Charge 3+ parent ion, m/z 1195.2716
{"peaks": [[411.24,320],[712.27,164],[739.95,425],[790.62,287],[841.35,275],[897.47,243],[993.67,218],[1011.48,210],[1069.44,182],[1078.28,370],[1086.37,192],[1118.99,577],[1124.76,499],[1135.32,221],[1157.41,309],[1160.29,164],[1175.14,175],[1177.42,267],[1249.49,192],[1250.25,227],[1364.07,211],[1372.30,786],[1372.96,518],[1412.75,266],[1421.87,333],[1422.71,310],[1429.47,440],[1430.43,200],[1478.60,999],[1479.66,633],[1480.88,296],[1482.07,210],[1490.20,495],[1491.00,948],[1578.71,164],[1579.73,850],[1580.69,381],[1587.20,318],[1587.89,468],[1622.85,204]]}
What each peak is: 411.24 = y3 | 712.27 = y5 | 1011.48 = y8 | 1478.60 = y12 | 739.95 = y12 2+ | 1579.73 = y13 | 1078.28 = y18 2+ | 1135.32 = y19 2+ | 1249.49 = y22 2+ | 1372.30 = y24 2+ | 1421.87 = y25 2+ | 1490.20 = y26 2+ | 841.35 = b7 | 1086.37 = b9 | 1157.41 = b10 | 1429.47 = b13 | 1372.96 = b25 2+ | 1587.20 = b28 2+ | 790.62 = y13 2+ or y20 3+ | 897.47 = y7 or y15 2+ | 1124.76 = y9 or y29 3+ | 1412.75 = y25-H2O 2+ or b13-NH3 | 1578.71 = b28-NH3 2+ or b28-H2O 2+ | 1430.43 = b13 isotope | 1479.66 = y12 isotope | 1580.69 = y13 isotope
Ranking:
  IVQTYHVNMAGTNPYTTITPQEINGKWDHVR 99%
PTMs: none | Elemental formula: C159H243N45O48S | Calculated mass: 3582.7678 Da | Mass error: +7.0 ppm | Matched intensity: 69% | Backbone bonds with an ion: 13 of 30 | Protein's organism: Homo sapiens | Measured neutral mass: 3582.793 Da | Order not fixed by the main ion series: I1-Y5, N8-M9, G11-T12, P14-I18, P20-I23, N24-G25, W27-D28, H29-R31

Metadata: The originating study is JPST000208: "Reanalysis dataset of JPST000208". Sample organism: Homo sapiens. Sample details: material: cultured cells; health: colorectal cancer; mixed cell lines: SW480 (non-metastatic) and SW620 (metastatic). Digestion: trypsin. Which instrument? LTQ Orbitrap Velos. Fragment masses are of low resolution, good to about 0.5 m/z.